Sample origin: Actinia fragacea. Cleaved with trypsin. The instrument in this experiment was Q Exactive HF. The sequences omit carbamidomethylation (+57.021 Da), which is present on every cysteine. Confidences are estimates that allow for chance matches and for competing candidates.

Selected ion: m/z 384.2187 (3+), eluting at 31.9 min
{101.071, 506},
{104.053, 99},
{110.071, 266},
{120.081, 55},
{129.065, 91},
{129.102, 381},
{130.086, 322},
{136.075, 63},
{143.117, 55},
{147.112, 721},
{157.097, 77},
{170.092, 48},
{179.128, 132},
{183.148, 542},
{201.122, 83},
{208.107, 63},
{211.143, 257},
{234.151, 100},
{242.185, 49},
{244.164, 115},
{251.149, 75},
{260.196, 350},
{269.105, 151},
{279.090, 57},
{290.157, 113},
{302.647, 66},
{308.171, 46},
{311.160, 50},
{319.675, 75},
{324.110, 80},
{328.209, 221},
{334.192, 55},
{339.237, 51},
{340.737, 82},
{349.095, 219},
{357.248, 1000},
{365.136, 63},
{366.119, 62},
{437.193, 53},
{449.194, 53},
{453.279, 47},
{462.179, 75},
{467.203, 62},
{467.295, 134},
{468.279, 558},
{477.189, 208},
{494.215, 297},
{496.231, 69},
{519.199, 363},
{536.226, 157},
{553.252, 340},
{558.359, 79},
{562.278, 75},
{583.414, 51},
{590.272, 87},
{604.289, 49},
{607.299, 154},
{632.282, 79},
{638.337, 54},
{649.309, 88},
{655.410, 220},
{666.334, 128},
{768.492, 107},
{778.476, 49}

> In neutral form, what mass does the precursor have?
Subtract 1.00728 from the m/z and multiply the result by 3: 1149.634 Da.

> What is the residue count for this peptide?
A total of 10 residues.

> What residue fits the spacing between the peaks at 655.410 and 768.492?
The step is 113.082; leucine or isoleucine (L/I) has residue mass 113.084 and matches it.

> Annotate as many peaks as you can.
147.112	y1 +K
260.196	y2 +L
357.248	y3 +P
179.128	y3++
655.410	y6 +GIQ
328.209	y6++
768.492	y7 +L
453.279	y8++ +H
496.231	b4
553.252	b5 +G
666.334	b6 +I
129.102	y1-H2O
130.086	y1-NH3
242.185	y2-H2O
339.237	y3-H2O
467.295	y4-H2O
468.279	y4-NH3
365.136	b3-H2O
366.119	b3-NH3
536.226	b5-NH3
649.309	b6-NH3
638.337	a6
183.148	internal PL-CO
211.143	internal PL
251.149	internal HL
269.105	internal MH
308.171	internal HLG
101.071	immonium Q
104.053	immonium M
110.071	immonium H

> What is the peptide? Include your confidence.
NMHLGIQPLK
Reliability: confident
Next best: n/a

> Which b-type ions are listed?
b4, b5 and b6.